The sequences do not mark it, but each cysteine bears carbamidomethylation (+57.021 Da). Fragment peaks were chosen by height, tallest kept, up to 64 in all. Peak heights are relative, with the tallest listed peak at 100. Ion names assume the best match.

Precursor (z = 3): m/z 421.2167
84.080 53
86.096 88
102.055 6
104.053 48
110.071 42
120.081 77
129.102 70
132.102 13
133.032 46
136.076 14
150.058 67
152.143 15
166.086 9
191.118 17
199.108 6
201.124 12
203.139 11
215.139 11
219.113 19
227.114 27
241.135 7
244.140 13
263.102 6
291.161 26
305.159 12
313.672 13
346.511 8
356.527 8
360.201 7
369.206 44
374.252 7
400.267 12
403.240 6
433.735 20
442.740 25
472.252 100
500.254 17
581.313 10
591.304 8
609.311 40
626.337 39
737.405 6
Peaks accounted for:
472.252 b4
86.096 imm(L/I)
120.081 imm(F)
150.058 y1
84.080 imm(K-NH3)
104.053 imm(M)
369.206 b6²⁺
110.071 imm(H)
609.311 b5
227.114 b2-NH3
442.740 b7²⁺
433.735 b7-H2O²⁺
500.254 b8²⁺
244.140 b2
305.159 b5²⁺
581.313 a5
591.304 b5-H2O
360.201 b6-H2O²⁺
737.405 b6
263.102 int. FD
Putative IDs:
- SRIDHKFDLM, 99%
Modifications: none
Monoisotopic mass: 1260.6285 Da
Explained intensity: 65%
Bonds covered: 7 of 9
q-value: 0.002
Neutral mass: 1260.628 Da

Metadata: The sample material stems from Medicago x varia. The study examines how tannin supplementation affects the fate of dietary alfalfa protein along the ruminant digestive tract, using a dynamic in vitro digester under controlled conditions. Peptides and proteins released during digestion were identified by high-resolution LC-MS/MS with label-free quantitation. Digestion enzyme: none used.